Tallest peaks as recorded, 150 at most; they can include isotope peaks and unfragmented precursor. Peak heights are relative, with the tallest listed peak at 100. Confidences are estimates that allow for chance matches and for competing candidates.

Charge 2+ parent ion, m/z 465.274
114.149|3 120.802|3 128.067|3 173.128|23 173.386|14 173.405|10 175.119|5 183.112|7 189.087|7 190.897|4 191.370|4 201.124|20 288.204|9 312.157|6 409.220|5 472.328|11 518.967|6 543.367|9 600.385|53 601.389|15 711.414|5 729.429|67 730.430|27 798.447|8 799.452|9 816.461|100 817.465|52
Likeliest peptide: ISEGAALIR, 0.99
Explained intensity: 86%; Bonds covered: 7 of 8; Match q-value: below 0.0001; Organism: Ferrimicrobium acidiphilum; Order taken from the database: A6-L7
Peak labels: a2 at 173.128, y1 at 175.119, b2-H2O at 183.112, b2 at 201.124, y2 at 288.204, b3-H2O at 312.157, y4 at 472.328, y5 at 543.367, y6 at 600.385, y6 iso1 at 601.389, y7-H2O at 711.414, y7 at 729.429, y7 iso1 at 730.430, y8-H2O at 798.447, y8 at 816.461, y8 iso1 at 817.465

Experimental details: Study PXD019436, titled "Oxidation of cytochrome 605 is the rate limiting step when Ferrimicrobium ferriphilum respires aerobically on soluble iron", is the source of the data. Taxon: Ferrimicrobium acidiphilum DSM 19497. Experimental condition: run type: fraction series; strain: DSM 19497; material: cells; fraction: basic reverse phase fraction 01. Proteolysis: trypsin. These are HCD spectra acquired on Orbitrap Fusion.